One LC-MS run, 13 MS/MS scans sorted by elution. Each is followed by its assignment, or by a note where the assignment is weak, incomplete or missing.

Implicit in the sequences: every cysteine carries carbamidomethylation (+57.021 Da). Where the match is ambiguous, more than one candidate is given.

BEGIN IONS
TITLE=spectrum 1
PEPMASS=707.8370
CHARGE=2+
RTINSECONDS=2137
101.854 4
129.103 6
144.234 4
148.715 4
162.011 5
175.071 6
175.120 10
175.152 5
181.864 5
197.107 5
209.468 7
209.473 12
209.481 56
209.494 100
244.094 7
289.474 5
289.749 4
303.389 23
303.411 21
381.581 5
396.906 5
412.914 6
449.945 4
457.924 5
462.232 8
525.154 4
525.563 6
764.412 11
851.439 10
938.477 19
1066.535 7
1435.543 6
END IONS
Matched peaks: {"175.120": "y_1+ +R", "764.412": "y_7+", "851.439": "y_8+ +S", "938.477": "y_9+ +S", "1066.535": "y_10+ +Q", "175.071": "b_2+ +SS", "244.094": "b_3-H2O+"}
Matches:
1. SSSSQSSTAGTMKR (90%)
Mods: none
Elemental formula: C53H95N19O24S
Share of listed intensity explained: 18%
Species: Drosophila melanogaster
Order not shown by the fragments: T8-K13

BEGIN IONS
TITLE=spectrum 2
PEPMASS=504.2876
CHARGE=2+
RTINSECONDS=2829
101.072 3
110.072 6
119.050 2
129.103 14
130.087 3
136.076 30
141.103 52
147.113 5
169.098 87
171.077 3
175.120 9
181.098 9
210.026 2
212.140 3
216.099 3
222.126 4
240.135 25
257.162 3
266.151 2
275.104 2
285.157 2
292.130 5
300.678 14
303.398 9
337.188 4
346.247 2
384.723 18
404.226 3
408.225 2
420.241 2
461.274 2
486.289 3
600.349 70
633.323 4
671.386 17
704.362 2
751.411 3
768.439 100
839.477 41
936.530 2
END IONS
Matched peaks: {"175.120": "y_1+ +R", "404.226": "y_3+ +QT", "600.349": "y_5+ +PV", "300.678": "y_5++", "671.386": "y_6+ +A", "768.439": "y_7+ +P", "384.723": "y_7++", "839.477": "y_8+ +A", "420.241": "y_8++", "936.530": "y_9+ +P", "169.098": "b_2+ +AP", "240.135": "b_3+ +A", "337.188": "b_4+ +P", "408.225": "b_5+ +A", "751.411": "y_7-NH3+", "222.126": "b_3-H2O+", "141.103": "a_2+", "212.140": "a_3+", "266.151": "internal PAP", "101.072": "Imm-Q"}
Matches:
1. APAPAPVQTR (99%)
Mods: none
Elemental formula: C44H74N14O13
Share of listed intensity explained: 81%
Species: Drosophila melanogaster
Order not shown by the fragments: P6-V7, Q8-T9

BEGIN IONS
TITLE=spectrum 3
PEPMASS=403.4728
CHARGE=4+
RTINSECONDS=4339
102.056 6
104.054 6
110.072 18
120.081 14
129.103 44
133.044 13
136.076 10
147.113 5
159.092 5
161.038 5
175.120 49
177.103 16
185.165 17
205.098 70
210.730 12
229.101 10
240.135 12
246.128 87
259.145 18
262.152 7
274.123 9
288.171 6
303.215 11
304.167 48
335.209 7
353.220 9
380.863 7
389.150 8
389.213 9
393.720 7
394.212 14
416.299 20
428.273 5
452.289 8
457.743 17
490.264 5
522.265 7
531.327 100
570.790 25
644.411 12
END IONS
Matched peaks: {"175.120": "y_1+ +R", "428.273": "y_3+ +PR", "389.213": "y_5++ +WY", "457.743": "y_6++ +H", "522.265": "y_7++ +E", "570.790": "y_8++ +P", "380.863": "y_8+++", "240.135": "b_2-H2O+", "353.220": "b_3-H2O+", "452.289": "b_4-H2O+", "102.056": "a_1+", "110.072": "Imm-H", "136.076": "Imm-Y", "159.092": "Imm-W"}
Matches:
1. EKLVPEHWYPRR as its M+1 isotope (99%)
Mods: none
Elemental formula: C75H112N22O18
Share of listed intensity explained: 25%
Order not shown by the fragments: E1-V4, W8-Y9, P10-R11

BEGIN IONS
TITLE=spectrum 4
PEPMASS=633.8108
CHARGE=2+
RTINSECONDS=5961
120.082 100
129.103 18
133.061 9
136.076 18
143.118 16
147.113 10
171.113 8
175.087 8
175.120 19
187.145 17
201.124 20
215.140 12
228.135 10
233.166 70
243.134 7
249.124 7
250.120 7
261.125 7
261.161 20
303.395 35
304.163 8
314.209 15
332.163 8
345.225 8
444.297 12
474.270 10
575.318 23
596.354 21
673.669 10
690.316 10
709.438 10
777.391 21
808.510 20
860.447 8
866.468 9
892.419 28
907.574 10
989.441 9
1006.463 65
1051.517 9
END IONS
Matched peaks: {"147.113": "y_1+ +K", "1006.463": "y_8+", "261.161": "b_2+ +FL", "777.391": "b_6+", "129.103": "y_1-H2O+", "989.441": "y_8-NH3+", "233.166": "a_2+", "228.135": "internal IN", "261.125": "internal LM[Oxidation]", "120.082": "Imm-F"}
Matches:
1. FLM[Oxidation]QQINNN[Deamidated]K (40%)
2. LFNSAQSQSER (20%)
3. FLM[Oxidation]QQINN[Deamidated]NK (5%)

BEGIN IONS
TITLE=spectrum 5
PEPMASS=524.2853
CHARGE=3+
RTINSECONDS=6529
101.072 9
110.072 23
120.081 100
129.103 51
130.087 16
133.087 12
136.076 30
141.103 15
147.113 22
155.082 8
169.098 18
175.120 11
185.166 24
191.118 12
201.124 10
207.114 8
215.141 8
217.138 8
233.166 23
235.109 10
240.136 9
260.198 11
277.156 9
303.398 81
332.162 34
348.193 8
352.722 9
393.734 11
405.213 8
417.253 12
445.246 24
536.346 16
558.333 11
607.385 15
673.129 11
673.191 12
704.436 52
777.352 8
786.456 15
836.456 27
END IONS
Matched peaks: {"147.113": "y_1+ +K", "260.198": "y_2+ +L", "536.346": "y_4+ +YL", "607.385": "y_5+ +A", "704.436": "y_6+ +P", "352.722": "y_6++", "129.103": "y_1-H2O+", "130.087": "y_1-NH3+", "777.352": "b_7-H2O+", "191.118": "a_2+", "240.136": "internal APA", "332.162": "internal PAY", "348.193": "internal AYL", "405.213": "internal FKE", "445.246": "internal PAYL", "558.333": "internal PAYLL", "120.081": "Imm-F", "136.076": "Imm-Y"}
Matches:
1. AFKEFDGAPAYLLK as its M+1 isotope (90%)
Mods: none
Elemental formula: C76H112N16O20
Share of listed intensity explained: 55%
Species: Drosophila melanogaster
Order not shown by the fragments: A1-A8, Y11-L12

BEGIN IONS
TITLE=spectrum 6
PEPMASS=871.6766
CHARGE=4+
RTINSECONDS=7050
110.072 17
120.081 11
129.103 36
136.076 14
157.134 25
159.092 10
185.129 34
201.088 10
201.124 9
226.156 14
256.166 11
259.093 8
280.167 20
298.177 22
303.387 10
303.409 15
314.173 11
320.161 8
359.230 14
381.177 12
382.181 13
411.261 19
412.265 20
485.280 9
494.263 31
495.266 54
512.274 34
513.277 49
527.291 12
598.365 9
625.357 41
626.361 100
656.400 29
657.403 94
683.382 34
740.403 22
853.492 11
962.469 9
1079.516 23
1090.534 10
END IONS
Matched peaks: {"962.469": "y_9+", "1090.534": "y_11+ +GA", "1079.516": "y_20++", "185.129": "b_2+ +IA", "314.173": "b_3+ +E", "129.103": "y_1-H2O+", "157.134": "a_2+", "110.072": "Imm-H", "120.081": "Imm-F", "136.076": "Imm-Y"}
Matches:
1. IAEEYGVVVTFDPKPMEGQWNGAGAHTNFSTK as its M+3 isotope (60%)

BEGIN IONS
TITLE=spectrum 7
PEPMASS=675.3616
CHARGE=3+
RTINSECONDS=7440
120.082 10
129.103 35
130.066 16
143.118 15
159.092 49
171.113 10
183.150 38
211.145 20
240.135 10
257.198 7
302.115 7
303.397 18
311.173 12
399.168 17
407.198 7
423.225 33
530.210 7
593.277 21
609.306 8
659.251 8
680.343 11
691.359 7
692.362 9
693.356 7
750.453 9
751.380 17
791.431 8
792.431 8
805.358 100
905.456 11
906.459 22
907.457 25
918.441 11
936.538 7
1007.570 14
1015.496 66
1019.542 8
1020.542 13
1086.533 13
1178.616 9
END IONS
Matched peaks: {"407.198": "y_3+ +MEK", "593.277": "y_4+ +W", "805.358": "y_6+ +PD", "918.441": "y_7+ +L", "1015.496": "y_8+ +P", "1086.533": "y_9+ +A", "257.198": "b_2+ +KK", "129.103": "b_2++", "936.538": "b_8+", "1007.570": "b_9+ +A", "183.150": "internal PL-CO", "211.145": "internal PL", "240.135": "internal AAP", "302.115": "internal DW", "399.168": "internal PDW", "423.225": "internal PPLD", "530.210": "internal PDWM", "609.306": "internal PPLDW", "659.251": "internal PDWME", "680.343": "internal PPLDWA", "159.092": "Imm-W"}
Matches:
1. KKPPLDWAAPLPDWMEK as its M+2 isotope (90%)
Mods: none
Elemental formula: C96H144N22O24S
Share of listed intensity explained: 68%
Species: Drosophila melanogaster
Order not shown by the fragments: P3-A8, P12-D13, M15-K17

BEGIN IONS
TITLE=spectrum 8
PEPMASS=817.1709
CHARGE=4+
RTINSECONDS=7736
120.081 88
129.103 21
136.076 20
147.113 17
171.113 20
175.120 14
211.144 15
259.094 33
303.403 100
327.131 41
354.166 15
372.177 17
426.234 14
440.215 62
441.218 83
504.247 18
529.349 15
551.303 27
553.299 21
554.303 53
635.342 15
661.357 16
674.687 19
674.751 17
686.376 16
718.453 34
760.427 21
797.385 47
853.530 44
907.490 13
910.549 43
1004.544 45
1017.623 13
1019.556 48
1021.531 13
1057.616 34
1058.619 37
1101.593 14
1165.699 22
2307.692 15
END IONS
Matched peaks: {"147.113": "y_1+ +K", "661.357": "y_6+", "760.427": "y_7+ +V", "907.490": "y_8+ +F", "1004.544": "y_9+ +P", "1101.593": "y_10+ +P", "551.303": "y_10++", "426.234": "b_4+", "129.103": "y_1-H2O+", "120.081": "Imm-F"}
Matches:
1. SPLQHELFDKFLTHAPDADPPFVGQDTLK as its M+2 isotope (90%)
Mods: none
Elemental formula: C150H223N37O45
Share of listed intensity explained: 23%
Species: Drosophila melanogaster
Order not shown by the fragments: S1-Q4, H5-D19, G24-L28

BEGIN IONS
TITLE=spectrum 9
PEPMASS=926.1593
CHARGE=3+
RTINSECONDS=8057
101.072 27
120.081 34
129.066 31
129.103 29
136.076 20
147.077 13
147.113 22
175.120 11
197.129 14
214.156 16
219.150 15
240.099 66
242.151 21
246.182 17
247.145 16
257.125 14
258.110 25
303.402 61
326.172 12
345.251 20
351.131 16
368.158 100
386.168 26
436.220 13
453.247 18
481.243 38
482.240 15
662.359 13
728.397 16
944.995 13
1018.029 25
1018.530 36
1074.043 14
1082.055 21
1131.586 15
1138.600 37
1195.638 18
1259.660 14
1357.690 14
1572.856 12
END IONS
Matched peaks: {"147.113": "y_1+ +K", "246.182": "y_2+ +V", "345.251": "y_3+ +V", "662.359": "y_6+ +AMD", "1357.690": "y_12+", "1018.029": "y_17++", "1082.055": "y_18++ +Q", "1138.600": "y_19++ +L", "258.110": "b_2+ +EQ", "386.168": "b_3+ +Q", "129.103": "y_1-H2O+", "240.099": "b_2-H2O+", "368.158": "b_3-H2O+", "481.243": "b_4-H2O+", "214.156": "internal QI-CO", "219.150": "internal FV-CO", "242.151": "internal QI", "247.145": "internal FV", "257.125": "internal QQ", "101.072": "Imm-Q", "120.081": "Imm-F", "1018.530": "y_17++ iso1"}
Matches:
1. EQQILQFFVQRPNENLQAMDVVK as its M+2 isotope (90%)
Mods: none
Elemental formula: C123H196N34O37S
Share of listed intensity explained: 66%
Species: Drosophila melanogaster
Order not shown by the fragments: E1-Q2, F7-R11, P12-Q17, A18-D20

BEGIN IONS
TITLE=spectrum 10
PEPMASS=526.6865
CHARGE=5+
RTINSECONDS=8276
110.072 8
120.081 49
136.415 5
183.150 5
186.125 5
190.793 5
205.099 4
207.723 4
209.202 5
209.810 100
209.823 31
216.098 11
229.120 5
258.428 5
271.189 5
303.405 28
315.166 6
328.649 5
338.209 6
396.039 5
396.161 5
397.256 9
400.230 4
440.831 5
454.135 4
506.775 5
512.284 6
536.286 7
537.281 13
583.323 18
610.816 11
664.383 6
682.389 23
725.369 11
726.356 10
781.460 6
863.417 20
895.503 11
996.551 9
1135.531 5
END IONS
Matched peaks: {"397.256": "y_3+ +HLK", "512.284": "y_4+ +D", "583.323": "y_5+ +A", "682.389": "y_6+ +V", "781.460": "y_7+ +V", "895.503": "y_8+ +N", "996.551": "y_9+ +T", "400.230": "b_4+", "726.356": "b_7+ +PND", "863.417": "b_8+ +H", "537.281": "b_10++ +PL", "610.816": "b_11++ +F", "664.383": "y_6-H2O+", "271.189": "a_3+", "216.098": "internal TN", "229.120": "internal ID", "315.166": "internal TNV", "110.072": "Imm-H", "120.081": "Imm-F"}
Matches:
1. RAATPNDHPLFIDALTNVVADHLK as its M+1 isotope (99%)
Mods: none
Elemental formula: C117H186N34O35
Share of listed intensity explained: 48%
Species: Drosophila melanogaster
Order not shown by the fragments: R1-T4, P5-D7, P9-L10, I12-L15, H22-K24

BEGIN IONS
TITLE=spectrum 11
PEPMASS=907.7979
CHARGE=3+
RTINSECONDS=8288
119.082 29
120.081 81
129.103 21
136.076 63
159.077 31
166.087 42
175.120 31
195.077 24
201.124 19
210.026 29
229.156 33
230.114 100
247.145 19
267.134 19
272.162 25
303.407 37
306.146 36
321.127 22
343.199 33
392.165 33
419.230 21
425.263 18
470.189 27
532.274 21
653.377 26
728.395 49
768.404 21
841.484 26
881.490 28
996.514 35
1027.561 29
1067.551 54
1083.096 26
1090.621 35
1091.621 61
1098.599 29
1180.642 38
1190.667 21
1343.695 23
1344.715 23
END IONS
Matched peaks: {"175.120": "y_1+ +R", "425.263": "y_3+ +LH", "653.377": "y_5+ +VE", "768.404": "y_6+ +D", "881.490": "y_7+ +L", "996.514": "y_8+ +D", "1067.551": "y_9+ +A", "1180.642": "y_10+ +L", "1343.695": "y_11+ +Y", "230.114": "b_2+ +TQ", "343.199": "b_3+ +L", "136.076": "Imm-Y"}
Matches:
1. TQLAGYNLCQDLYLADLDVELHR as its M+1 isotope (85%)
2. TQLAGYN[Deamidated]LCQDLYLADLDVELHR (5%)
Deamidation and a 13C precursor both add about 1 Da.
Mods: only the fixed ones
Elemental formula: C119H186N32O39S
Share of listed intensity explained: 35%
Species: Drosophila melanogaster
Order not shown by the fragments: T1-Q2, A4-L12, V19-E20, L21-H22

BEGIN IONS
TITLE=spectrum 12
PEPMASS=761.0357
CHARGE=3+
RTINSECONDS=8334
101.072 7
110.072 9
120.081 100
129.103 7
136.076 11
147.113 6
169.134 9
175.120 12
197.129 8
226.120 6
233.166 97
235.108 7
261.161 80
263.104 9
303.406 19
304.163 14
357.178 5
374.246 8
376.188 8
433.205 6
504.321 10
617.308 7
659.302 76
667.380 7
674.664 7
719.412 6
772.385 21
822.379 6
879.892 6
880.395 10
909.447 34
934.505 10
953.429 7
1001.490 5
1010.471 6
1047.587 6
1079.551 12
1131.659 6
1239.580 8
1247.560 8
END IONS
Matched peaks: {"175.120": "y_1+ +R", "304.163": "y_2+ +E", "433.205": "y_3+ +E", "659.302": "y_5+ +PE", "772.385": "y_6+ +L", "909.447": "y_7+ +H", "1079.551": "y_9+ +GI", "1239.580": "y_10+ +C", "822.379": "y_13++ +FEQ", "879.892": "y_14++ +D", "953.429": "y_15++ +F", "261.161": "b_2+ +LF", "374.246": "b_3+ +L", "233.166": "a_2+", "235.108": "internal FD-CO", "263.104": "internal FD", "376.188": "internal LFD", "101.072": "Imm-Q", "110.072": "Imm-H", "120.081": "Imm-F", "880.395": "y_14++ iso1"}
Matches:
1. LFLFDFEQCGIHLPEEER as its M+2 isotope (99%)
Mods: only the fixed ones
Elemental formula: C104H151N25O31S
Share of listed intensity explained: 78%
Species: Drosophila melanogaster
Order not shown by the fragments: L1-F2, F6-Q8, G10-I11, P14-E15

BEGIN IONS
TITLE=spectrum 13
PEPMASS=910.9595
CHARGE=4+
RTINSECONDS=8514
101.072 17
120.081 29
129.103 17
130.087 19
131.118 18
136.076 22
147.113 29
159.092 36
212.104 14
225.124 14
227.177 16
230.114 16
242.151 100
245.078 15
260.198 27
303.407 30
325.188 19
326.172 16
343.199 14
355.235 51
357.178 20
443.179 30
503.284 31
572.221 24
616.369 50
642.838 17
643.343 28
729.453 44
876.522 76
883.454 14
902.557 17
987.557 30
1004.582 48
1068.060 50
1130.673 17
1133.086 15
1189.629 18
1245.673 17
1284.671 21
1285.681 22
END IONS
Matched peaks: {"147.113": "y_1+ +K", "260.198": "y_2+ +I", "503.284": "y_4+ +NE", "616.369": "y_5+ +L", "729.453": "y_6+ +I", "876.522": "y_7+ +F", "1004.582": "y_8+ +Q", "230.114": "b_2+ +QT", "343.199": "b_3+ +I", "129.103": "y_1-H2O+", "130.087": "y_1-NH3+", "987.557": "y_8-NH3+", "212.104": "b_2-H2O+", "325.188": "b_3-H2O+", "326.172": "b_3-NH3+", "883.454": "b_9-H2O+", "101.072": "a_1+", "227.177": "internal IL", "242.151": "internal IQ", "245.078": "internal ED", "357.178": "internal LNE", "443.179": "internal PTED", "572.221": "internal PTEDE", "120.081": "Imm-F"}
Matches:
1. QTIAGTTDLPCEITHNPTPTEDEIQFILNEIK as its M+2 isotope (90%)
Mods: only the fixed ones
Elemental formula: C158H252N40O56S
Share of listed intensity explained: 65%
Species: Drosophila melanogaster
Order not shown by the fragments: Q1-T2, A4-I24, N29-E30

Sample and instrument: Taxonomy: Drosophila melanogaster. The study maps mitochondrial protein methylation in Drosophila larvae using stable isotope labelling of amino acids in flies (methyl-SILAF) on holidic food. These runs appear to test whether folate species contribute methyl groups to proteins: larvae were fed heavy-labelled serine and total lysates were compared with a background run. The proteins were cleaved with trypsin. The experiment used HCD for fragmentation.